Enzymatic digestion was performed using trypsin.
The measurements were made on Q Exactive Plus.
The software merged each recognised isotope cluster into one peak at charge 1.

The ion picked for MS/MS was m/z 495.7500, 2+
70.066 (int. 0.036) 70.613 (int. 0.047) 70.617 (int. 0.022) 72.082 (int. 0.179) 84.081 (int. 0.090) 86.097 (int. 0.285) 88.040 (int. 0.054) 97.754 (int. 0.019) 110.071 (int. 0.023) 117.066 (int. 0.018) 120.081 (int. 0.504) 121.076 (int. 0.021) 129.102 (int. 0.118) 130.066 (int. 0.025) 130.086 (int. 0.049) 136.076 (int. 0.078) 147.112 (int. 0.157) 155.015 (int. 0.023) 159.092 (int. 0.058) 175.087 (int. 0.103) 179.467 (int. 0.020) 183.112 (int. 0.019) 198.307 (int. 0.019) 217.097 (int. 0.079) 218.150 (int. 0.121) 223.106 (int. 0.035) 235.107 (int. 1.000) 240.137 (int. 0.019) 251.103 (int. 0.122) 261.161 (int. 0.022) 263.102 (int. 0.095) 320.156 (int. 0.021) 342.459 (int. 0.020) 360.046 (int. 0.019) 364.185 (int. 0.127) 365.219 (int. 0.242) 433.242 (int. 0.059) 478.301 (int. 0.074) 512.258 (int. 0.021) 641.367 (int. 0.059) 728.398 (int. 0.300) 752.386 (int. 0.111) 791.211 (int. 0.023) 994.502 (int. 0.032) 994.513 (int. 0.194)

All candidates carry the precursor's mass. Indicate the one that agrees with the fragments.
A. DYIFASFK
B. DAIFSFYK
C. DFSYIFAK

Answer: C, DFSYIFAK. Matching b and y ions: 1 for A, 1 for B and 7 for C.

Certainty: 0.99
Assigned peaks: imm. K-NH3 84.081, imm. L/I 86.097, a1 88.040, imm. F 120.081, y1-H2O 129.102, y1-NH3 130.086, imm. Y 136.076, y1 147.112, y2 218.150, internal SY-CO 223.106, a2 235.107, internal SY 251.103, internal IF 261.161, b2 263.102, internal SYI 364.185, y3 365.219, y4 478.301, y5 641.367, y6 728.398